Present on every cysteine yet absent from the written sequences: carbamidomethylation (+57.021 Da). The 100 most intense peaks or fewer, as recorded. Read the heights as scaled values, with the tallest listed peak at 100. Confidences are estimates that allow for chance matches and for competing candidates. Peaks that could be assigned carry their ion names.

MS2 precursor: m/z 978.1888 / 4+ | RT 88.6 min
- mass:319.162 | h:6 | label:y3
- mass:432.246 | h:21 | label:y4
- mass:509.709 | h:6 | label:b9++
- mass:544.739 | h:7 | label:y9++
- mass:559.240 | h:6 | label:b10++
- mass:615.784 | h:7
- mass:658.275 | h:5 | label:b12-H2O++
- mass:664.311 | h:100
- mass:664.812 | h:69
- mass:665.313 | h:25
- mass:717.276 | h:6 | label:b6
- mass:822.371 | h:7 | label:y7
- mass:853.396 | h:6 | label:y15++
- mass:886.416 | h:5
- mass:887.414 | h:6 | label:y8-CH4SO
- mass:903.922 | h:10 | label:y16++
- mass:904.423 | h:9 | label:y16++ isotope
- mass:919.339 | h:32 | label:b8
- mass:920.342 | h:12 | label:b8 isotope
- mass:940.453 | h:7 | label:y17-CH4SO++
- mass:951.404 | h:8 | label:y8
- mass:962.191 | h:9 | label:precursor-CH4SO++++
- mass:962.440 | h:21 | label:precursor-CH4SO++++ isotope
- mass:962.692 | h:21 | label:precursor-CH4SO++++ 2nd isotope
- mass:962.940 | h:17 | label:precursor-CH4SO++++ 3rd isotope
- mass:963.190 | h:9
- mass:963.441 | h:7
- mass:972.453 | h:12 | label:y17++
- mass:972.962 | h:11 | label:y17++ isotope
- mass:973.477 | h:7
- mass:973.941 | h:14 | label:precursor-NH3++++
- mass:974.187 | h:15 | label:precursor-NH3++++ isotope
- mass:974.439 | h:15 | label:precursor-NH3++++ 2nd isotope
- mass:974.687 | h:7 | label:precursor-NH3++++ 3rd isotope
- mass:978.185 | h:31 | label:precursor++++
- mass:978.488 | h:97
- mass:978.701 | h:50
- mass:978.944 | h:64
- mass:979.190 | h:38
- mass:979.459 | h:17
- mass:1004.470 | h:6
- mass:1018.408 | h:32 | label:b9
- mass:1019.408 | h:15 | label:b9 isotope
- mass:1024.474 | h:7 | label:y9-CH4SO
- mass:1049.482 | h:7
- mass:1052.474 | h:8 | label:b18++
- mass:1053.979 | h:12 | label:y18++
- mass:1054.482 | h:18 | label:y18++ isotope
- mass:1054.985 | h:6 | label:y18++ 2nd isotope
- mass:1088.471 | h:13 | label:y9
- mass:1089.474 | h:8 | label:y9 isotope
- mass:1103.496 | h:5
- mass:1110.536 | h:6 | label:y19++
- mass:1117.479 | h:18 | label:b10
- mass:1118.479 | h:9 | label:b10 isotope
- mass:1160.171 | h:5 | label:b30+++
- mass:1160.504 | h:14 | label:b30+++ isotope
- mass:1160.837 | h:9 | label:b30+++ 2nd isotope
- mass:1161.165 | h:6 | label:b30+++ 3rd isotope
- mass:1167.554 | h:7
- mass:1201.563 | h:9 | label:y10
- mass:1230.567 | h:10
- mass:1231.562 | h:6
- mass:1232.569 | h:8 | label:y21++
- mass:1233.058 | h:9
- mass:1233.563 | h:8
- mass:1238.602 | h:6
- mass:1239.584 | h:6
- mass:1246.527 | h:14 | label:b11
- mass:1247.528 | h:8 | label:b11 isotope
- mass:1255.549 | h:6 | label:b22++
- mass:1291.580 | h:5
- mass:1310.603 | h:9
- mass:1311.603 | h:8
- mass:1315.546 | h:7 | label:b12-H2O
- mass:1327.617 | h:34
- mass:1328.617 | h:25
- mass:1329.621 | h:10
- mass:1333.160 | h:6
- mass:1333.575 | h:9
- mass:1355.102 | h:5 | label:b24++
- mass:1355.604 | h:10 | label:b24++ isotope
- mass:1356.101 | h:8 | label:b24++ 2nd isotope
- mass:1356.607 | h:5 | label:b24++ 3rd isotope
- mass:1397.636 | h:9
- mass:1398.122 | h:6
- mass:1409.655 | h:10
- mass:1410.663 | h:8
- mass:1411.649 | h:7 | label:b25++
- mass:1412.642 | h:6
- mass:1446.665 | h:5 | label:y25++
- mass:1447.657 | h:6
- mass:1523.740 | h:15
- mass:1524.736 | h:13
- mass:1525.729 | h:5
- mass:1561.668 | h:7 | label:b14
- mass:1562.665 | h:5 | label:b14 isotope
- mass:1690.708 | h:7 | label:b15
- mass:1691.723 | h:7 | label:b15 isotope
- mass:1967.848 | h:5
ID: RDDSNESDVVESLDEIYHTGTFAQIHEM(ox)QDLGDK 0.99
Chemical formula: C163H249N45O65S; Monoisotopic mass: 3908.7283 Da; Share of listed intensity explained: 46%; Bond coverage: 19 of 33; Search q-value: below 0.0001; Protein match: Lon protease homolog, mitochondrial (LONP1, P36776); Neutral mass: 3908.726 Da
Likely interfering peptide: LLSQEEGEYFNVPVPPEGSEANEELR (3+, m/z 978.14): b8 886.42, y9 1004.47, b9 1049.48, y11 1230.57, y12 1327.62, b12 1409.66, y14 1523.74

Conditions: Organism of origin: Homo sapiens. Sample details: time: 7 h; method: label-free. The proteins had been digested by trypsin. Fragmentation used: HCD.